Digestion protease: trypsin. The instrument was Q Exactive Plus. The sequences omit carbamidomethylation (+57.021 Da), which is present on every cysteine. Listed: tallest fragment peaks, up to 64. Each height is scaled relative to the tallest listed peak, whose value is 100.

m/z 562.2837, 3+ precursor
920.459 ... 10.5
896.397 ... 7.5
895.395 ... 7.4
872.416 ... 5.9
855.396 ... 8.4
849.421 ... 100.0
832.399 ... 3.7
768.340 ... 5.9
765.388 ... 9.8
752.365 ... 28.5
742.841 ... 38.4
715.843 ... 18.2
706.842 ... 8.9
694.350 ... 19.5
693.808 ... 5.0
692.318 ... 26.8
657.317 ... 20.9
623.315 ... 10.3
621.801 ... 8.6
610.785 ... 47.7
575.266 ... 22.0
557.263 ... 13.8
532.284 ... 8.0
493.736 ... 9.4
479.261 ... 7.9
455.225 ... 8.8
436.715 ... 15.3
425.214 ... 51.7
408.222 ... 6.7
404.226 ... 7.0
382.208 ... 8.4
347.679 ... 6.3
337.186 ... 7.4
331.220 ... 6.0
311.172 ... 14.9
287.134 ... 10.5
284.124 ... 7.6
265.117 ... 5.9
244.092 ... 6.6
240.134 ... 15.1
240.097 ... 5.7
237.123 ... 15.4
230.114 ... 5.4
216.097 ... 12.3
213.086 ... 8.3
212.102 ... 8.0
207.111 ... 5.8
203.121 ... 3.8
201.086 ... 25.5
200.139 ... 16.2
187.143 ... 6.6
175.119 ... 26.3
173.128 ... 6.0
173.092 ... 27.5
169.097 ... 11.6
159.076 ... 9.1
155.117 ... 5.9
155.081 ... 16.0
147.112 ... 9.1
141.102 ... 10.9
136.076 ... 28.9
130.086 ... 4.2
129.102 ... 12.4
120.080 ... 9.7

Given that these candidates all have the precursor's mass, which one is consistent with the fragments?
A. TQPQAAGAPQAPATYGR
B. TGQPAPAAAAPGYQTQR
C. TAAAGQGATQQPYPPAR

Final answer: B, TGQPAPAAAAPGYQTQR.

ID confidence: 99%
Fragment annotation:
136.076: imm. Y
159.076: b2
175.119: y1
240.134: internal-APA
287.134: b3
311.172: internal-APAA
337.186: internal-PAPA
382.208: internal-PAAAA
404.226: y3
408.222: internal-PAPAA
425.214: y7^2
455.225: b5
479.261: internal-PAPAAA
532.284: y4
623.315: b7
694.350: b8
752.365: y6
765.388: b9
832.399: y7-17
849.421: y7
920.459: y8